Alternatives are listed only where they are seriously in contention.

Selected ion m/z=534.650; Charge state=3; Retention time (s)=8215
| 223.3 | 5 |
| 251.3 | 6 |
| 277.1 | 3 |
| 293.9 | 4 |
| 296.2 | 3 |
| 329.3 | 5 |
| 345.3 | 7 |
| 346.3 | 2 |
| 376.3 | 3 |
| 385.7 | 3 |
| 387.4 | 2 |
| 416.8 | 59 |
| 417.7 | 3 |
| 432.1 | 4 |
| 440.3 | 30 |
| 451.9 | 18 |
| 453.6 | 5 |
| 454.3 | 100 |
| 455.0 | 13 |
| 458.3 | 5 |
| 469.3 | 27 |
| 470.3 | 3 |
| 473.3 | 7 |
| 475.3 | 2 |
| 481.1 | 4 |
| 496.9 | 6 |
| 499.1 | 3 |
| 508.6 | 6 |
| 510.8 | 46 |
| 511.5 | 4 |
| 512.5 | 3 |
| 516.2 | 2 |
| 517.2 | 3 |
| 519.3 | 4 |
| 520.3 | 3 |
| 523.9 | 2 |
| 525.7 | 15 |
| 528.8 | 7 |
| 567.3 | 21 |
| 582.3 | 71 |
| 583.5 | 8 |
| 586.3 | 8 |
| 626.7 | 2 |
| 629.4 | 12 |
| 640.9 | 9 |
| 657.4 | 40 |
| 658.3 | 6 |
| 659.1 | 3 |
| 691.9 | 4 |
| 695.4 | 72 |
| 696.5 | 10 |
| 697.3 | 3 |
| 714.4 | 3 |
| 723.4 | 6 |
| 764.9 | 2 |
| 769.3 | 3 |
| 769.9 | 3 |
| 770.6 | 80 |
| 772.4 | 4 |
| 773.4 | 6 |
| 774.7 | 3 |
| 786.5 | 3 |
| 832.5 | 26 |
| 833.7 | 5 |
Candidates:
1) (tmt)-DLQALHILFFR (0.99)
PTMs: a TMT 6/10/11-plex tag on the N-terminus | Molecular formula: C74[13C]4H121N18[15N]O17 | Cleavages seen: 10 of 10 | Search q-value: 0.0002 | Precursor neutral mass: 1600.928 Da
Fragment assignments: 469.3 (y(3)) | 582.3 (y(4)) | 695.4 (y(5)) | 832.5 (y(6)) | 416.8 (y(6)++) | 473.3 (y(7)++) | 345.3 (b(1)) | 458.3 (b(2)) | 586.3 (b(3)) | 657.4 (b(4)) | 454.3 (b(6)++) | 510.8 (b(7)++) | 567.3 (b(8)++) | 640.9 (b(9)++) | 714.4 (b(10)++) | 440.3 (b(2)-H2O) | 629.4 (y(10)++ or a(4)) | 470.3 (y(3) iso1) | 583.5 (y(4) iso1) | 658.3 (b(4) iso1) | 696.5 (y(5) iso1)

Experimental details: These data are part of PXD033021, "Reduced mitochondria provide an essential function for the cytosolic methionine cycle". Species: Paratrimastix pyriformis. Sample details: material: cells; tmt channels: differential centrifugation subcellular fractions (LOPIT). Protease used: trypsin. Acquisition details: instrument Orbitrap Fusion, fragmentation CID. Fragments were measured at unit resolution, so match them within 0.5 m/z.